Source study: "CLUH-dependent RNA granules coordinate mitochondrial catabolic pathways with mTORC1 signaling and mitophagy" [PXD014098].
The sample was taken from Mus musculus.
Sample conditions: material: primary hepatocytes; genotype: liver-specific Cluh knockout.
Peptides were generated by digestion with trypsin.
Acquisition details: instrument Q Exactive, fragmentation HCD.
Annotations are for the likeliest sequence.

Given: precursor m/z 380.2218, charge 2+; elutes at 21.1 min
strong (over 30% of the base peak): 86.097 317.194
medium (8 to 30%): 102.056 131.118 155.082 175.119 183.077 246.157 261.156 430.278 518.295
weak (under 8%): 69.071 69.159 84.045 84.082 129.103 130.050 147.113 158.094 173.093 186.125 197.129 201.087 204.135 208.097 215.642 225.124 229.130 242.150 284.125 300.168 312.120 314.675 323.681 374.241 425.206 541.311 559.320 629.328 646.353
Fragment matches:
mz,ion
147.113,y(1)
204.135,y(2)
261.156,y(3)
374.241,y(4)
518.295,y(6)
646.353,y(7)
323.681,y(7)(2+)
242.150,b(2)
129.103,y(1)-18
186.125,y(2)-18
629.328,y(7)-17
314.675,y(7)-18(2+)
225.124,b(2)-17
84.045,immonium Q-17
84.082,immonium K-17
86.097,immonium L/I
What it could be:
1. IQGSLGGK 0.99
Formula: C32H58N10O11 | Calculated mass: 758.4287 Da | Precursor error: +0.5 ppm | Explained intensity: 51% | Protein: Long-chain-fatty-acid--CoA ligase 5 (Acsl5, Q8JZR0) | Protein positions: 405-412